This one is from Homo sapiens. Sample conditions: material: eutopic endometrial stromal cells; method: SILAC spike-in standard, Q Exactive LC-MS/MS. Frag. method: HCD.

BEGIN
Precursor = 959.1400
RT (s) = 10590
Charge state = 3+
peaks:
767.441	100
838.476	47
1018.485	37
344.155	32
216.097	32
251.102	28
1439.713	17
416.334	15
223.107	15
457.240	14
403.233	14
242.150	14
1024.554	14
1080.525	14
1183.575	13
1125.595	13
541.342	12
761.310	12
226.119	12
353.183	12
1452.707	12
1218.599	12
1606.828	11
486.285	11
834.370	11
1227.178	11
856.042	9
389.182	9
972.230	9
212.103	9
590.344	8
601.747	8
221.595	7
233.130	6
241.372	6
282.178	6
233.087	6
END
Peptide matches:
1. SQQLAPQYTYAQGGQ[Deamidated]QTWAPERPLVG	doubtful, 25%
2. SQQLAPQ[Deamidated]YTYAQGGQQTWAPERPLVG	doubtful, 25%
3. SQQLAPQYTYAQGGQQ[Deamidated]TWAPERPLVG	doubtful, 20%
4. SQQLAPQYTYAQGGQQTWAPERPLVG isolated at M+1	doubtful, 10%
Neutral mass: 2874.398 Da
What each peak is (top candidate):
y7 767.441
y8 838.476
b3 344.155
b2 216.097
y13 1439.713
b4 457.240
internal QL 242.150
y9 1024.554
y10 1125.595
y5 541.342
internal PQ 226.119
internal PQY 389.182
internal LAP 282.178